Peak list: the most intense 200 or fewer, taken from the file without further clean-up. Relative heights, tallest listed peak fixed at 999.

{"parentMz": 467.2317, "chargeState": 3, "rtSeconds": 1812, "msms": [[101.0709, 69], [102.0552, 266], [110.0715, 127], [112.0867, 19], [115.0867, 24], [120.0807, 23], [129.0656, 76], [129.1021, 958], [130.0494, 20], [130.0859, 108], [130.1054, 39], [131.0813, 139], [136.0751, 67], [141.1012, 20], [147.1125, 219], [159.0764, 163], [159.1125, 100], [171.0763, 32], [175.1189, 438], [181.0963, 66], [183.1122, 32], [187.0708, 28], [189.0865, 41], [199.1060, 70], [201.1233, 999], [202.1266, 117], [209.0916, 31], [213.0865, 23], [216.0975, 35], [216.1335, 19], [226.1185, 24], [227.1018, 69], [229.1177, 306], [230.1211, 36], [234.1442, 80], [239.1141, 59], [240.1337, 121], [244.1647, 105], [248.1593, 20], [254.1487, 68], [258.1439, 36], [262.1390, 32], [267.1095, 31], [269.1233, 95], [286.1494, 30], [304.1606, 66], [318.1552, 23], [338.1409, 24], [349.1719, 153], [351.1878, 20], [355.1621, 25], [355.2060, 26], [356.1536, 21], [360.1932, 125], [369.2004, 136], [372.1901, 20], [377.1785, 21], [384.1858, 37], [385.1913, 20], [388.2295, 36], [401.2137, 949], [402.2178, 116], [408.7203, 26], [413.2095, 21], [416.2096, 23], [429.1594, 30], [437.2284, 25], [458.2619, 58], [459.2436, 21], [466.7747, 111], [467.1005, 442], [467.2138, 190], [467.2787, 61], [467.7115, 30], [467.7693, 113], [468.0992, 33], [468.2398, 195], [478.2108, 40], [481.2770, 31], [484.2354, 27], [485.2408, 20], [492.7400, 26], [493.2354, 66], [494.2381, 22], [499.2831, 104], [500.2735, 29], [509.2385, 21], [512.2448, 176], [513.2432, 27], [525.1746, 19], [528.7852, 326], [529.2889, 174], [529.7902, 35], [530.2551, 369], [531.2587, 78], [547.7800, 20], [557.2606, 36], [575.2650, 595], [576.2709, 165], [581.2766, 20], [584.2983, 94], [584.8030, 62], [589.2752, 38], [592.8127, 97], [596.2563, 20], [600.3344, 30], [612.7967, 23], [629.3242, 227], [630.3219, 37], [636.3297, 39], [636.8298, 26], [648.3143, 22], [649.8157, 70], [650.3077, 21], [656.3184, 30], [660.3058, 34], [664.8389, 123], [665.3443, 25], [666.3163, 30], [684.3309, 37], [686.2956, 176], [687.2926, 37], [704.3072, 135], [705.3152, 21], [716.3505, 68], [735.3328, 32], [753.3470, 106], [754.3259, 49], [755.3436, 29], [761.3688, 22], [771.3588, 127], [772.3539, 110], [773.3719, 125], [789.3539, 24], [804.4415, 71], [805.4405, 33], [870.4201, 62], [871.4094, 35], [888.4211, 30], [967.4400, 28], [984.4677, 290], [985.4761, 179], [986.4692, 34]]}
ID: TGEKPNGSVEPER
Est. probability: 99%
Mods: none
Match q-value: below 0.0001
Order not fixed by the main ion series: E3-K4, P5-N6
Ion assignments:
y1 175.1189
y2 304.1606
y3 401.2137
y4 530.2551
y5 629.3242
y6 716.3505
y7 773.3719
y9 984.4677
y9^2+ 492.7400
y12^2+ 649.8157
b2 159.0764
b4 416.2096
b7 684.3309
b8 771.3588
b9 870.4201
y2-H2O 286.1494
y3-NH3 384.1858
y4-H2O 512.2448
y9-NH3 967.4400
y9-NH3^2+ 484.2354
y10-H2O^2+ 547.7800
y11-NH3^2+ 612.7967
b7-H2O 666.3163
b8-H2O 753.3470
b8-NH3 754.3259
b8-H2O^2+ 377.1785
a2 131.0813
internal PNG 269.1233
internal PNGS 356.1536
immonium E 102.0552
immonium R-NH3 112.0867
y3-NH3 13C 385.1913
y3 13C 402.2178
y4-H2O 13C 513.2432
y4 13C 531.2587
y5 13C 630.3219
y9 13C 985.4761

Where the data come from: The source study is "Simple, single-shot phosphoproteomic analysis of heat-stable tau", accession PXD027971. Species listed for the study: Macaca mulatta and Rattus norvegicus. Sample details: material: dorsolateral prefrontal cortex; time: 7 years of age; age group: young; extract: heat-stable fraction, total lysate (unenriched). Enzyme: trypsin. Source instrument: Q Exactive.